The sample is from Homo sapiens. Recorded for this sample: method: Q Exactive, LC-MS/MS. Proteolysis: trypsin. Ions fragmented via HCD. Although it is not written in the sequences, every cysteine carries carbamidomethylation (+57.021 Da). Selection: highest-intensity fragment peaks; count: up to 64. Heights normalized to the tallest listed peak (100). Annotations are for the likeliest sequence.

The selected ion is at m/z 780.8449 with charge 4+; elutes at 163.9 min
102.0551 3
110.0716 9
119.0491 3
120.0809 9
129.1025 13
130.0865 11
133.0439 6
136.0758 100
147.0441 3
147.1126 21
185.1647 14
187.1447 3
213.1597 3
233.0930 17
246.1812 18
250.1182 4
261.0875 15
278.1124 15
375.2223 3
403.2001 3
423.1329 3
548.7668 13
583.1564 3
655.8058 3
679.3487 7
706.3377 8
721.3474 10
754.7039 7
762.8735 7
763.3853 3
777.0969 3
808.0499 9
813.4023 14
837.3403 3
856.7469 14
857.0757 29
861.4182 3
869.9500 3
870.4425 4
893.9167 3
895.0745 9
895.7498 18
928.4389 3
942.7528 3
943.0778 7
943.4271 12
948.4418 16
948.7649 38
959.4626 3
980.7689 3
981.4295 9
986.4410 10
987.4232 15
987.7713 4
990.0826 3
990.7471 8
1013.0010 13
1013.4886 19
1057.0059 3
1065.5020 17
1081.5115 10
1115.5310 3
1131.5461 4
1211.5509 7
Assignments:
  102.06 imm(E)
  110.07 imm(H)
  120.08 imm(F)
  129.10 y1-18
  130.09 y1-17
  133.04 imm(C(cam))
  136.08 imm(Y)
  147.11 y1
  246.18 y2
  250.12 a2
  261.09 b2-17
  278.11 b2
  375.22 y3
  423.13 int CDF
  548.77 y9(2+)
  655.81 y11(2+)
  706.34 y12(2+)
  721.35 y19(3+)
  762.87 y13(2+)
  813.40 y14(2+)
  856.75 y22(3+)
  857.08 y22(3+) M+1
  861.42 y15-17(2+)
  869.95 y15(2+)
  895.07 y23(3+)
  986.44 y25(3+)
  1013.00 y18(2+)
  1081.51 y19(2+)
  1211.55 y10
Best match: YNCDFCVHGNDITLTVDGRDTYEEVK
Match confidence: secure
Mods: only the fixed ones; Precursor error: -3.1 ppm; Protein match: Ethanolamine-phosphate cytidylyltransferase (PCYT2, Q99447); Protein's organism: Homo sapiens; Observed mass: 3119.350 Da; Order not fixed by the main ion series: F5-V7, G9-D11, G18-E23